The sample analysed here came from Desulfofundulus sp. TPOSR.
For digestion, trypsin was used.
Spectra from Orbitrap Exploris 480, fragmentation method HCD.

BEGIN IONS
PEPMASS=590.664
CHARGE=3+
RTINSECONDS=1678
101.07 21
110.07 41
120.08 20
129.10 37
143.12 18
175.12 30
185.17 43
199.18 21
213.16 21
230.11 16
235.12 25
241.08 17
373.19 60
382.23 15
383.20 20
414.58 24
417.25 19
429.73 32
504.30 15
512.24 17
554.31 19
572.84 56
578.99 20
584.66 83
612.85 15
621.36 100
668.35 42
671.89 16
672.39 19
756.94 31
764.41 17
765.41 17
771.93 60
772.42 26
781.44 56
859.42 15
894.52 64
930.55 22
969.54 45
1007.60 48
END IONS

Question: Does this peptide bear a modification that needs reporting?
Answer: Modifications to report: none.

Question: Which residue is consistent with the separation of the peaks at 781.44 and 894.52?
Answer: The gap amounts to 113.08; the matching residue is leucine or isoleucine (L/I) at residue mass 113.08.

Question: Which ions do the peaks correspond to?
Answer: 175.12 y1, 417.25 y3, 554.31 y4, 668.35 y5, 781.44 y6, 894.52 y7, 1007.60 y8, 504.30 y8++, 572.84 y9++, 621.36 y10++, 671.89 y11++, 756.94 y13++, 764.41 y6-NH3, 612.85 y10-NH3++, 241.08 b2-NH3, 512.24 b5-NH3, 373.19 b7-H2O++, 429.73 b8-H2O++, 101.07 a1, 230.11 a2, 584.66 parent-H2O+++, 235.12 internal PH, 110.07 immonium H, 672.39 y11++ isotope

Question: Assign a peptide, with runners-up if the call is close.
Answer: QEGLTPHLLLNHLER, 99%

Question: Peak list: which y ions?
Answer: y1, y3, y4, y5, y6, y7, y8, y9, y10, y11 and y13.

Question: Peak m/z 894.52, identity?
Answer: mz=894.52; ion=y7; description=the last 7 residues (LLNHLER), charge 1+

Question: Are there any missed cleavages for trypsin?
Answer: None present.

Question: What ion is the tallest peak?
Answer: Ion: y10++. m/z: 621.36. Corresponds to the last 10 residues (PHLLLNHLER), charge 2+.